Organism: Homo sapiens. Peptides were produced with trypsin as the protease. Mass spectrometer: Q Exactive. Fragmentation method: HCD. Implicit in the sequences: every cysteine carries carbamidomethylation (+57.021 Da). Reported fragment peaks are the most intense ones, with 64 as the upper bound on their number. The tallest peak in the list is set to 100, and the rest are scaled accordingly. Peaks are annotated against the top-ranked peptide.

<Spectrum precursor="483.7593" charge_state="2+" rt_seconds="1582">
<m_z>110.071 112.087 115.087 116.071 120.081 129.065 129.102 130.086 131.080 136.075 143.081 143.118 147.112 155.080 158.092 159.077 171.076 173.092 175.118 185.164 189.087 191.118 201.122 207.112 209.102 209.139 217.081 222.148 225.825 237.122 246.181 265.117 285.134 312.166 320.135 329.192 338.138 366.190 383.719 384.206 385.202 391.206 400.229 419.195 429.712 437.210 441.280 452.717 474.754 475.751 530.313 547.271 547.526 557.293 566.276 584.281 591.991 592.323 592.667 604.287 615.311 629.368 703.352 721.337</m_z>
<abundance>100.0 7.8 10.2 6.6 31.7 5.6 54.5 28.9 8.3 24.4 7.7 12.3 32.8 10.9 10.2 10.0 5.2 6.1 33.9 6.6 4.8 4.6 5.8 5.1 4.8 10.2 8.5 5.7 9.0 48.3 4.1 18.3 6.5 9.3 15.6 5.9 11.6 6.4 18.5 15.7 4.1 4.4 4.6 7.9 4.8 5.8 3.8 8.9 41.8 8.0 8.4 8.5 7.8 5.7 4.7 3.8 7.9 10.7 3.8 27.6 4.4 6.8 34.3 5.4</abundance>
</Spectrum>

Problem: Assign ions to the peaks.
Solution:
110.071: H immonium
120.081: F immonium
129.102: y1-H2O
130.086: y1-NH3
147.112: y1
173.092: a2
246.181: y2
320.135: b3-H2O
338.138: b3
383.719: y6 2+
419.195: b4-H2O
437.210: b4
474.754: p-H2O 2+
530.313: y4
566.276: b5-H2O
584.281: b5
629.368: y5
721.337: b6

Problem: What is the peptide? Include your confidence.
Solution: {"EAHVFHVK": "99%"}

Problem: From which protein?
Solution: Heat shock 70 kDa protein 6 (HSPA6, P17066), residues 545 to 552.